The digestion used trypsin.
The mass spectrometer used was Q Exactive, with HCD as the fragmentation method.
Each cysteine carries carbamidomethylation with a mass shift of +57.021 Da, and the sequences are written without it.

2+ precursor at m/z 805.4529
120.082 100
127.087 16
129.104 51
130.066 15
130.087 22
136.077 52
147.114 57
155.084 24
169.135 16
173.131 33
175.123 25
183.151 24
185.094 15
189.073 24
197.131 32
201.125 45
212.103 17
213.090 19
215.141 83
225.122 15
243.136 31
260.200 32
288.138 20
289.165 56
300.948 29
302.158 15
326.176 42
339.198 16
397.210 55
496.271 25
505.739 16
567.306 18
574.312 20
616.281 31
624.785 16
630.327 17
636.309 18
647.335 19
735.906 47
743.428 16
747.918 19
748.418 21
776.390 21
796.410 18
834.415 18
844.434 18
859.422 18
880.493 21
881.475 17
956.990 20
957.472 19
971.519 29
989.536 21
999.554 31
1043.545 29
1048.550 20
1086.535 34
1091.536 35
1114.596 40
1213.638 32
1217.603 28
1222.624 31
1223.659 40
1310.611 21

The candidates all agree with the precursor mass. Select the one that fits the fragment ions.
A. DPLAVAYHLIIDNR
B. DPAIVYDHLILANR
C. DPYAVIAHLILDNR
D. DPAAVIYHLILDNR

A, which is DPLAVAYHLIIDNR. Series b and y, matched ions: 11 for A, 6 for B, 5 for C and 7 for D.

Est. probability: 99%
What each peak is: 136.077 [imm Y]; 185.094 [a2]; 213.090 [b2]; 289.165 [y2]; 326.176 [b3]; 397.210 [b4]; 496.271 [b5]; 567.306 [b6]; 743.428 [y6]; 747.918 [y13 2+]; 748.418 [y13 2+ M+1]; 880.493 [y7]; 1043.545 [y8]; 1114.596 [y9]; 1213.638 [y10]